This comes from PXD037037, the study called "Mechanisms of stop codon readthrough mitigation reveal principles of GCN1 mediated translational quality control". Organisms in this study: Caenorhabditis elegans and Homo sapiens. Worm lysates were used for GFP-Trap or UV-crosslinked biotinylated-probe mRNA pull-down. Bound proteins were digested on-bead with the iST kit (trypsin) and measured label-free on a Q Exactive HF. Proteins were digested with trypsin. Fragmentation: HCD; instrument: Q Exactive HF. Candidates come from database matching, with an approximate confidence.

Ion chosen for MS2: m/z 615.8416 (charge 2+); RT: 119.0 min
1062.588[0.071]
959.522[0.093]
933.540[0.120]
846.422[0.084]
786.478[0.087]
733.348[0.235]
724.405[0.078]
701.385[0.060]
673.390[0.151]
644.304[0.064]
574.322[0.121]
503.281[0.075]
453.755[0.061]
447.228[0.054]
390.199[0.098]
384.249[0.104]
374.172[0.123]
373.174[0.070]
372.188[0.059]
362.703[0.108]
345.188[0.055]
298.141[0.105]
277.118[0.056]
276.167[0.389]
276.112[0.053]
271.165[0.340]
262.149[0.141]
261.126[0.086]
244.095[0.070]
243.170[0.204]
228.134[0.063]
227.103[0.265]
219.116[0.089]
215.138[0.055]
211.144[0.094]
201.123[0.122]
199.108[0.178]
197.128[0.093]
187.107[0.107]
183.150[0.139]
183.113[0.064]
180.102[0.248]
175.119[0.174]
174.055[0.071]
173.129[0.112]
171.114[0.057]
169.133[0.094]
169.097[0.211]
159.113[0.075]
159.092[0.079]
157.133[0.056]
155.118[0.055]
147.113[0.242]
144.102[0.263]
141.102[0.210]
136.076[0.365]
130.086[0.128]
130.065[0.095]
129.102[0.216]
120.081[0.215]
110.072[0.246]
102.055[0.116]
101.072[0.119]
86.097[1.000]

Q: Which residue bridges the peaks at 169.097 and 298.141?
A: A residue mass of 129.043, that of glutamate (E), matches the observed gap of 129.044.

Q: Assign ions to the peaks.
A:
ion	m/z
L/I immonium	86.097
y1	147.113
y1-H2O	129.102
F immonium	120.081
b2	169.097
a2	141.102
y6	673.390
y1-NH3	130.086
int(PEF)	374.172
y5	574.322
y8	933.540
Q immonium	101.072
E immonium	102.055
b3	298.141
y3	390.199
y7	786.478
y4	503.281
y9	1062.588
y3-NH3	373.174
y3-H2O	372.188

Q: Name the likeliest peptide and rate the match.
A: APEFIVALQDK
Conf.: 0.99

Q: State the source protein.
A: Muscle M-line assembly protein unc-89 (unc-89, O01761, Caenorhabditis elegans), residues 2993 to 3003.

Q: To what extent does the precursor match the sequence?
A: Calc. m/z 615.8401, error +2.5 ppm.